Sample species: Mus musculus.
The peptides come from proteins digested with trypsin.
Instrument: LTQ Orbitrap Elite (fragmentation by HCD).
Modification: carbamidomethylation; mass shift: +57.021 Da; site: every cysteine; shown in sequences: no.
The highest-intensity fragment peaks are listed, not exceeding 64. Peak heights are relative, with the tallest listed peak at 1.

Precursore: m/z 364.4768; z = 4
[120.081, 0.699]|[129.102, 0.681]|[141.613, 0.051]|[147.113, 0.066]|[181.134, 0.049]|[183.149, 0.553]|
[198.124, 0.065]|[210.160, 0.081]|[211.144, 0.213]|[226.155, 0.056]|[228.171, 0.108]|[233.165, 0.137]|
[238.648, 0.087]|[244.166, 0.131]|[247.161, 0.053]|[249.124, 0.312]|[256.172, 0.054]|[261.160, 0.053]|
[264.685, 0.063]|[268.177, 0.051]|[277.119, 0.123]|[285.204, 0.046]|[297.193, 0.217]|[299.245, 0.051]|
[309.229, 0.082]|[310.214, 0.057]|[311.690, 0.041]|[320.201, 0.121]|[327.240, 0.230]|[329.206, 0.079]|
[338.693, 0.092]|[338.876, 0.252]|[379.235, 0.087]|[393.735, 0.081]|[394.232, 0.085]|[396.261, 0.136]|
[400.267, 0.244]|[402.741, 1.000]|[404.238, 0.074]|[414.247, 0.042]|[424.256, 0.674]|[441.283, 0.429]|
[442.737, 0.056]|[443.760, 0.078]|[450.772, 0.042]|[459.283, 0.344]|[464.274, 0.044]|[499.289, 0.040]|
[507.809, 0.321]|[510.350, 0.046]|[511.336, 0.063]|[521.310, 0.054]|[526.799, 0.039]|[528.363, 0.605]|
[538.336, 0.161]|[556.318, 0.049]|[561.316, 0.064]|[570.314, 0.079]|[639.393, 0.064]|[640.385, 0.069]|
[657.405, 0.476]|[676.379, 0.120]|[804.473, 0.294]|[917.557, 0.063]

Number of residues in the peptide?
A total of 12 residues.

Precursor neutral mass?
1453.878 Da, from (m/z − 1.00728) × 4.

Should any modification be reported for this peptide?
None.

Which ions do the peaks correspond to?
147.113 y1 | 244.166 y2 | 400.267 y3 | 528.363 y4 | 264.685 y4++ | 657.405 y5 | 329.206 y5++ | 804.473 y6 | 402.741 y6++ | 917.557 y7 | 459.283 y7++ | 507.809 y8++ | 338.876 y8+++ | 228.171 b2 | 327.240 b3 | 441.283 b4 | 538.336 b5 | 464.274 b8++ | 129.102 y1-H2O | 226.155 y2-H2O | 510.350 y4-H2O | 511.336 y4-NH3 | 256.172 y4-NH3++ | 639.393 y5-H2O | 640.385 y5-NH3 | 320.201 y5-H2O++ | 393.735 y6-H2O++ | 450.772 y7-NH3++ | 556.318 y9-NH3++ | 210.160 b2-H2O | 211.144 b2-NH3 | 309.229 b3-H2O | 310.214 b3-NH3 | 424.256 b4-NH3 | 521.310 b5-NH3 | 261.160 b5-NH3++ | 299.245 a3 | 249.124 int. FE-CO | 277.119 int. FE | 285.204 int. KR | 414.247 int. EKR | 561.316 int. FEKR | 120.081 imm F

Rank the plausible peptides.
KVVNPLFEKRPK
Posterior probability: 0.99

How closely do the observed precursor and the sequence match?
Against the calculated m/z of 364.4765, the error is +0.8 ppm.